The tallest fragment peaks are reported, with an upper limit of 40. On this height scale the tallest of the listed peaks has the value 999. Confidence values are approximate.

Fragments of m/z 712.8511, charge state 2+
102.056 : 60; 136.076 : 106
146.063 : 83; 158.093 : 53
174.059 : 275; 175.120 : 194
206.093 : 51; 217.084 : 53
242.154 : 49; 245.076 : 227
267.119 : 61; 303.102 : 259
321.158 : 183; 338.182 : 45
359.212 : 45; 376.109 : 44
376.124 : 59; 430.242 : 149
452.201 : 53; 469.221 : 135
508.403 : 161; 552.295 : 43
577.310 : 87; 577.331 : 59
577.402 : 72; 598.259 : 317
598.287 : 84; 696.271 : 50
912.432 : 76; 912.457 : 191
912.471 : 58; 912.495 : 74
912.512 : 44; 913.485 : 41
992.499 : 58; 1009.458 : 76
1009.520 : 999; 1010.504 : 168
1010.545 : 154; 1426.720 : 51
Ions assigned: 1009.520 = y9; 174.059 = b1; 303.102 = b2; 175.120 = y1; 430.242 = y4; 577.310 = y5; 146.063 = a1; 102.056 = Imm-E; 912.471 = y8; 992.499 = y9-NH3; 158.093 = y1-NH3
First choice: [Acetyl]-MEIPPTHFPASR [99%]
Elemental formula: C64H97N17O18S | Intensity explained: 45% | Backbone bonds with an ion: 7 of 11 | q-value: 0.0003 | From protein: Cystatin LXN-type domain-containing protein (LXN, A0ABI7WYP2) | Location: 1-12

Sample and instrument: Species sampled: Felis catus. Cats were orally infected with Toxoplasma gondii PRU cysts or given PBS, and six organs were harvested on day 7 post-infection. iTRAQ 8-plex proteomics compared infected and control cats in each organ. Recorded for this sample: time: 7 days post-infection. The proteins were cleaved with trypsin. The instrument used was TripleTOF 5600.